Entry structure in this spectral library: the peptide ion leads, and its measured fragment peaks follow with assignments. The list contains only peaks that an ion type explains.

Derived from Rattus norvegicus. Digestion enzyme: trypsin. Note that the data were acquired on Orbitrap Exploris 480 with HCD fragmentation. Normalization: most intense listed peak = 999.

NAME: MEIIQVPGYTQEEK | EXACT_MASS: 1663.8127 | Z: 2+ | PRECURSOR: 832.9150
|| mass/charge || norm. int. || assignment ||
|| 129.103 || 59 || y1-H2O ||
|| 147.113 || 55 || y1 ||
|| 233.096 || 53 || a2 ||
|| 242.150 || 75 || internal IQ ||
|| 261.090 || 354 || b2 ||
|| 355.234 || 64 || internal IIQ ||
|| 374.174 || 320 || b3 ||
|| 487.260 || 71 || b4 ||
|| 615.315 || 67 || b5 ||
|| 676.294 || 47 || internal PGYTQE ||
|| 714.386 || 54 || b6 ||
|| 854.389 || 48 || y7 ||
|| 951.442 || 999 || y8 ||
|| 1050.511 || 194 || y9 ||
|| 1160.557 || 54 || y10-H2O ||
|| 1161.549 || 121 || y10-NH3 ||
|| 1178.567 || 127 || y10 ||
|| 1291.655 || 90 || y11 ||
Match confidence: firm

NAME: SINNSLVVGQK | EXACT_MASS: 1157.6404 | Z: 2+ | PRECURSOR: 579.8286
|| mass/charge || norm. int. || assignment ||
|| 129.102 || 43 || y1-H2O ||
|| 130.087 || 23 || y1-NH3 ||
|| 147.112 || 77 || y1 ||
|| 173.128 || 999 || a2 ||
|| 201.100 || 22 || internal NN-CO ||
|| 201.123 || 239 || b2 ||
|| 229.093 || 70 || internal NN ||
|| 315.166 || 71 || b3 ||
|| 316.125 || 32 || internal NNS ||
|| 332.192 || 212 || y3 ||
|| 411.200 || 35 || b4-H2O ||
|| 412.183 || 23 || b4-NH3 ||
|| 414.237 || 22 || y4-NH3 ||
|| 429.209 || 38 || b4 ||
|| 431.261 || 213 || y4 ||
|| 471.257 || 28 || y9-NH3 2+ ||
|| 530.330 || 146 || y5 ||
|| 643.413 || 142 || y6 ||
|| 730.446 || 220 || y7 ||
|| 827.468 || 33 || b8 ||
|| 844.489 || 157 || y8 ||
|| 941.506 || 157 || y9-NH3 ||
|| 958.531 || 476 || y9 ||
Match confidence: firm